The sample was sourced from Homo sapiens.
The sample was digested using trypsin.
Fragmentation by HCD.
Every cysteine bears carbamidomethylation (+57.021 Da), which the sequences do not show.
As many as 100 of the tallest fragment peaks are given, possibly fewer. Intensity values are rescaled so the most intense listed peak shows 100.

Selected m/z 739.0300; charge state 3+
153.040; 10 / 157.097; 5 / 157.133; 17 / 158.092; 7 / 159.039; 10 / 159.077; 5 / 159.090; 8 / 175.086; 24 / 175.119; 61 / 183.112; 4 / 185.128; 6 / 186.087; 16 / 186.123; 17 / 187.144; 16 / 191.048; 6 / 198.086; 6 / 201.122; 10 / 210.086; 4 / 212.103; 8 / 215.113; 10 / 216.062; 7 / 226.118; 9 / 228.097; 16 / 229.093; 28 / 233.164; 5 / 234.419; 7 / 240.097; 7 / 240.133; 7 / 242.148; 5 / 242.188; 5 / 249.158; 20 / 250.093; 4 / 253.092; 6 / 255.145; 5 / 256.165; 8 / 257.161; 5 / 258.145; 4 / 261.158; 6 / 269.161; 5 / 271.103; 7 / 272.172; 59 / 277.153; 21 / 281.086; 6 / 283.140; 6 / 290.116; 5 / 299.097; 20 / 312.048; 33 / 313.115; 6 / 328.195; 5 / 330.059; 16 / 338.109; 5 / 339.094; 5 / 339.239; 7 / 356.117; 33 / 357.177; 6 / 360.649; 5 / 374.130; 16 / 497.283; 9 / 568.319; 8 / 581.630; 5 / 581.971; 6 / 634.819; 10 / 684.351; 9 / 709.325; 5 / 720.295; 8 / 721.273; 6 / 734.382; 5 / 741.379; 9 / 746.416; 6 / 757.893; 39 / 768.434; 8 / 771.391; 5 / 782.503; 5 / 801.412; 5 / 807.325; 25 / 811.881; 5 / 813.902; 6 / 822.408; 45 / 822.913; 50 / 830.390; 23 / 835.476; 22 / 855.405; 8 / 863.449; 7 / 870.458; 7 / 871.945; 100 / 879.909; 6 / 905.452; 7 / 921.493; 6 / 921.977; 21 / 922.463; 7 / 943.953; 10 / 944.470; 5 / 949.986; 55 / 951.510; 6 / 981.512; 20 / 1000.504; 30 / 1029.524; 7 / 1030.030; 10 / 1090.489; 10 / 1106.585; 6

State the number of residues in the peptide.
The peptide has 19 residues.

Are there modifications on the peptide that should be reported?
Yes. Modification entry: carbamylation on the N-terminus.

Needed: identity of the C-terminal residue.
R, that is, arginine.

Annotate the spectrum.
175.119 y1, 855.405 y7, 634.819 y10++, 684.351 y11++, 757.893 y12++, 822.408 y13++, 871.945 y14++, 921.493 y15++, 949.986 y16++, 1000.504 y17++, 159.039 b1, 216.062 b2, 374.130 b4, 158.092 y1-NH3, 257.161 y2-NH3, 328.195 y3-NH3, 813.902 y13-NH3++, 863.449 y14-NH3++, 299.097 b3-H2O, 356.117 b4-H2O, 240.133 internal TGV-H2O, 256.165 internal GVV, 258.145 internal TGV, 822.913 y13++ isotope

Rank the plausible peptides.
(carb)-DGTGVVEFVRKEDMTYAVR [99%]

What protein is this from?
Serine/arginine-rich splicing factor 1 (SRSF1, Q07955), residues 155 to 173.